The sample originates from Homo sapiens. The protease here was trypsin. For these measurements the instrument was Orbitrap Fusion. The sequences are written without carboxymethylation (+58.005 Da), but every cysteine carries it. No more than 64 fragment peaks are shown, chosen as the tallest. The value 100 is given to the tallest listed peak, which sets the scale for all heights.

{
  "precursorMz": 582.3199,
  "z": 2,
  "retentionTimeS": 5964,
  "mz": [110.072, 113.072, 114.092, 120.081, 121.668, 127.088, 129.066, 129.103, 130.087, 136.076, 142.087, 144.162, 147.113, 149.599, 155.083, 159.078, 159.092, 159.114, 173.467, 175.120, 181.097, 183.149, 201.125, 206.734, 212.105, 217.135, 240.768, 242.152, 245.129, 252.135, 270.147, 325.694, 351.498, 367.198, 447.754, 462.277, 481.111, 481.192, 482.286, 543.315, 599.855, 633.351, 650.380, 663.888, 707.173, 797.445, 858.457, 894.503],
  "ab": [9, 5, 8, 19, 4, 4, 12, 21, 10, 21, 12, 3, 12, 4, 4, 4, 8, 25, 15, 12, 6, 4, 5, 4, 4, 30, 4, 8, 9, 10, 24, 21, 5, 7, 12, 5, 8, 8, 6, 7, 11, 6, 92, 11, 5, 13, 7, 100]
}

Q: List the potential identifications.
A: [+27.9949]-LQPFPAHIGR, probability 0.85 or anything else, probability 0.15

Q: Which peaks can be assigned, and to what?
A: 894.503 is y8, 650.380 is y6, 217.135 is internal PF-CO, 270.147 is b2, 325.694 is y6++, 120.081 is immonium F, 797.445 is y7, 447.754 is y8++, 142.087 is b1, 175.120 is y1, 252.135 is b2-H2O, 245.129 is internal PF, 110.072 is immonium H, 114.092 is a1, 242.152 is a2, 367.198 is b3, 633.351 is y6-NH3, 482.286 is y4

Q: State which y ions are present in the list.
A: y1, y4, y6, y7 and y8.

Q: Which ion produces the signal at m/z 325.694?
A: m/z 325.694 is y6++: the last 6 residues (PAHIGR), charge 2+.

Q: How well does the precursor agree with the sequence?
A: By calculation the m/z is 582.3196, which means an error of +0.4 ppm.